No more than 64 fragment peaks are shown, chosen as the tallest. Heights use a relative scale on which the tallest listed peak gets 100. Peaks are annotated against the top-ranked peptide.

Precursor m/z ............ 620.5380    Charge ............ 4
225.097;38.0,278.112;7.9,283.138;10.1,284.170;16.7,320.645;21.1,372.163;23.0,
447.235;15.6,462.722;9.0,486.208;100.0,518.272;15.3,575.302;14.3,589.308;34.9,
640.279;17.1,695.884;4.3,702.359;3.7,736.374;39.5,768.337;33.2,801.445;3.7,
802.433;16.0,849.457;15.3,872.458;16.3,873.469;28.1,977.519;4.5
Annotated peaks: 225.097 (b2) | 278.112 (internal YN) | 283.138 (internal PGQ) | 284.170 (y2) | 320.645 (b6^2+) | 372.163 (b3) | 447.235 (y3) | 486.208 (b4) | 518.272 (y4) | 589.308 (y5) | 640.279 (b6) | 736.374 (y6) | 768.337 (b7) | 849.457 (y7) | 977.519 (y8)
Leading candidate: SHFNPGQYNAEEQQLFAAYHK (99%)
PTMs: none
Chemical formula: C112H155N31O34
Calculated mass: 2478.1353 Da
Error: -5.0 ppm
Explained intensity: 80%
Protein match: OLD protein-like TOPRIM domain-containing protein (PP_3680, Q88GP0)
Location: 600-620
Neutral mass: 2478.123 Da
Order not shown by the fragments: S1-H2, P5-G6, Y8-Q13, H20-K21

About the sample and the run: Material from Pseudomonas putida KT2440 was analysed. The sample: strain: PaW85 (KT2440 isogenic); material: whole cells; genotype: rluA deletion; medium: M9 glucose + casamino acids; time: mid-log phase. The digestion used trypsin. Instrument for these spectra: LTQ Orbitrap XL.